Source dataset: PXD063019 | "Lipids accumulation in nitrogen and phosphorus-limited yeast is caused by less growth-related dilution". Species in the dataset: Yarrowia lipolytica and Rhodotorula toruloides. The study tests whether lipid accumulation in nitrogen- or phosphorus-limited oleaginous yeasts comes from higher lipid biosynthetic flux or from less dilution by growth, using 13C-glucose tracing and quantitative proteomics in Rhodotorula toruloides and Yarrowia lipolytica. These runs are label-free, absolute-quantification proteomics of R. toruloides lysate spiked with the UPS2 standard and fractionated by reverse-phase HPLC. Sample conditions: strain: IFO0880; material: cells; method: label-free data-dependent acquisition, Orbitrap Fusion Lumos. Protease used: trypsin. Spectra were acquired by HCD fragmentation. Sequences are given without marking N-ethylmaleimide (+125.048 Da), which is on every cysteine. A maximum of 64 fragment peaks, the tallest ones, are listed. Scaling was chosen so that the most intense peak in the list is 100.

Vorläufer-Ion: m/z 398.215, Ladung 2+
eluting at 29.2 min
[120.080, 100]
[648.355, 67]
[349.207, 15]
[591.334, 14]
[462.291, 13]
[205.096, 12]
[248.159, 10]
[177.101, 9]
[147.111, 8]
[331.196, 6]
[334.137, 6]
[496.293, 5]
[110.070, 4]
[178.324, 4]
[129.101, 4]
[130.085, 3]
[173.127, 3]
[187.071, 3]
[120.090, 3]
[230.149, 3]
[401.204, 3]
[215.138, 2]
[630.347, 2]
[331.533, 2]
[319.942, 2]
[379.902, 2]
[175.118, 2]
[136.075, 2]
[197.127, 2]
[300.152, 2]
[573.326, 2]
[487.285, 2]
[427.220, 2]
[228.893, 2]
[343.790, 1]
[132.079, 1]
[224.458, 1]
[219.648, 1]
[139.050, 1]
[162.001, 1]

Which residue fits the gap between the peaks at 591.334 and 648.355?
Delta = 57.021; match: glycine (G) (residue mass 57.021).

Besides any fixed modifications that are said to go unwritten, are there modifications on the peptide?
Modifications to report: none.

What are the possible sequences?
FGEITTK
Reliability: almost certain

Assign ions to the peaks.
{"y1": 147.11, "y2": 248.16, "y3": 349.21, "y4": 462.29, "y5": 591.33, "y6": 648.36, "b2": 205.10, "b3": 334.14, "y1-H2O": 129.10, "y1-NH3": 130.09, "y2-H2O": 230.15, "y3-H2O": 331.20, "y5-H2O": 573.33, "y6-H2O": 630.35, "a2": 177.10, "int GE": 187.07, "int IT-H2O": 197.13, "int IT": 215.14, "int GEI": 300.15, "int GEIT": 401.20, "imm. F": 120.08}

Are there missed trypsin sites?
No site was missed.

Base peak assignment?
Ion: imm. F. m/z: 120.080. Corresponds to the immonium ion of phenylalanine.